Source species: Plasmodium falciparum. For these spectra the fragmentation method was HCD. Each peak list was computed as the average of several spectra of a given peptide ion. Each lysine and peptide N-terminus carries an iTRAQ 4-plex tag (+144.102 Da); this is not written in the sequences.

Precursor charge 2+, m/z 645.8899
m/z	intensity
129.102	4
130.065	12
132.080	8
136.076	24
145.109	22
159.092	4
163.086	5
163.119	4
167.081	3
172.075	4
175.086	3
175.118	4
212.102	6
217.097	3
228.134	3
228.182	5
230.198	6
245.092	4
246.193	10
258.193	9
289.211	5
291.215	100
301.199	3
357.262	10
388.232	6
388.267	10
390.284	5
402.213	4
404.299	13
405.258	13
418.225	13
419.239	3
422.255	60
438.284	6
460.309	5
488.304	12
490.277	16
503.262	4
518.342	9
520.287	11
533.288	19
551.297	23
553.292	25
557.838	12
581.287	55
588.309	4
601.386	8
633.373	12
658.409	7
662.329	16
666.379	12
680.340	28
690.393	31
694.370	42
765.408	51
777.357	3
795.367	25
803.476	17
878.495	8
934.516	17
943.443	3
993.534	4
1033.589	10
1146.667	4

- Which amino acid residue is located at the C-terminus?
  Arginine (R).

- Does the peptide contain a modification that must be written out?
  No, none to report.

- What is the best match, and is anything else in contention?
  1. LVMLGITPFR (99%)

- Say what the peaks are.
  175.118 y1
419.239 y3
520.287 y4
633.373 y5
690.393 y6
803.476 y7
934.516 y8
1033.589 y9
258.193 b1
357.262 b2
488.304 b3
601.386 b4
658.409 b5
402.213 y3-NH3
503.262 y4-NH3
230.198 a1
460.309 a3
145.109 intact tag

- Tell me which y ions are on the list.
  y1, y3, y4, y5, y6, y7, y8 and y9.

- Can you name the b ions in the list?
  b1, b2, b3, b4 and b5.

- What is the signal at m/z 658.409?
  For m/z 658.409, the assignment is b5: the first 5 residues (LVMLG), charge 1+.